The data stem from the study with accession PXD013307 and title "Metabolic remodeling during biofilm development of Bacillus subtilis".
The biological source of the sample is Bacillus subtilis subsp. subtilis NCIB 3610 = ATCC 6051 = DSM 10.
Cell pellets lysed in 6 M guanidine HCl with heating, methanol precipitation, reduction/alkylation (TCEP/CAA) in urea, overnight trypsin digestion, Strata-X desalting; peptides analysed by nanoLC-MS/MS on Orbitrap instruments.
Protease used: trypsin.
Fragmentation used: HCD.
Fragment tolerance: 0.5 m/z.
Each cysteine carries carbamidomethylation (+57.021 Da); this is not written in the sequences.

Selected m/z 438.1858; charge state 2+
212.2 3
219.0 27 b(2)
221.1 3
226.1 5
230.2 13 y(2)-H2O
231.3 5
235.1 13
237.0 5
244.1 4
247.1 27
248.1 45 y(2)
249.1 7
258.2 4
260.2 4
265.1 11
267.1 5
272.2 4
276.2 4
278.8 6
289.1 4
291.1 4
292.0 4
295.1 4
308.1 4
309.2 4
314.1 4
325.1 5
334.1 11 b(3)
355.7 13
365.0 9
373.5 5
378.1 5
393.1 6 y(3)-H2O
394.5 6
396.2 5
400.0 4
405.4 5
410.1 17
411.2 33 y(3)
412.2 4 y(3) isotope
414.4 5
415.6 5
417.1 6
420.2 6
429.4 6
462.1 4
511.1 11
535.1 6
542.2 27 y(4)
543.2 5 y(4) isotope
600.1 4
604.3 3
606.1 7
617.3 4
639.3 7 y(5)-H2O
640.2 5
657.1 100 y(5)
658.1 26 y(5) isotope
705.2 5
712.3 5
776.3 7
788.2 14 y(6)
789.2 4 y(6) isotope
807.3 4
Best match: SMDMYTK [firm]
Error: +0.7 ppm
Matched intensity: 52%
From protein: 3-dehydroquinate synthase (aroB, P31102)
Location: 78-84
Measured neutral mass: 874.357 Da
Residues the ladder does not order: T6-K7